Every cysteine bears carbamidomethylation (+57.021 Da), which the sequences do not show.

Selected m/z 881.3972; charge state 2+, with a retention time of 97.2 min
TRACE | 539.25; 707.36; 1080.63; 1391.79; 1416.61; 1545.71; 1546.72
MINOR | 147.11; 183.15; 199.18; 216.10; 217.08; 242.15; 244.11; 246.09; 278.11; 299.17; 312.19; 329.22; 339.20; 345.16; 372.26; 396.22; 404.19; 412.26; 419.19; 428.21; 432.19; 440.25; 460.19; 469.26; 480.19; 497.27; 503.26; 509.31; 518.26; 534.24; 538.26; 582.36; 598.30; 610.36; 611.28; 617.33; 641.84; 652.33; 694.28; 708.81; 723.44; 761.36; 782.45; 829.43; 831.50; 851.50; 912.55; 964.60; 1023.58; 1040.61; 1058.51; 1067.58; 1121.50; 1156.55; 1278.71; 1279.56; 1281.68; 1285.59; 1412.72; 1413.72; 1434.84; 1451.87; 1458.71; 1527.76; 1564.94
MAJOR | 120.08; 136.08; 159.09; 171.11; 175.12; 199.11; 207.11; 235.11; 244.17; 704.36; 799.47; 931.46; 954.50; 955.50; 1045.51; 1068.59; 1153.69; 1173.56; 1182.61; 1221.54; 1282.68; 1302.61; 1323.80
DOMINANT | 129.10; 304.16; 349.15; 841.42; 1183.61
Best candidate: SEGWEQNGLYEFFR (confident, 98%)
PTMs: none; Calculated mass: 1760.7794 Da; Precursor mass error: +0.2 ppm; Explained intensity: 18%; Backbone bonds with an ion: 9 of 13; Observed mass: 1760.780 Da; Cleavage: one end was not made by the enzyme
Fragment ions:
175.12 → y1
469.26 → y3
598.30 → y4
761.36 → y5
931.46 → y7
1045.51 → y8
1173.56 → y9
1302.61 → y10
1545.71 → y12
217.08 → b2
460.19 → b4
1156.55 → y9-NH3
1285.59 → y10-NH3
432.19 → a4
120.08 → imm F
136.08 → imm Y
159.09 → imm W
1546.72 → y12 isotope

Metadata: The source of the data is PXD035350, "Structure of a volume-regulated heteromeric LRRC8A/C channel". Species in the dataset: Homo sapiens and Mus musculus. The protease used was trypsin. The measurements were made on Orbitrap Exploris 480.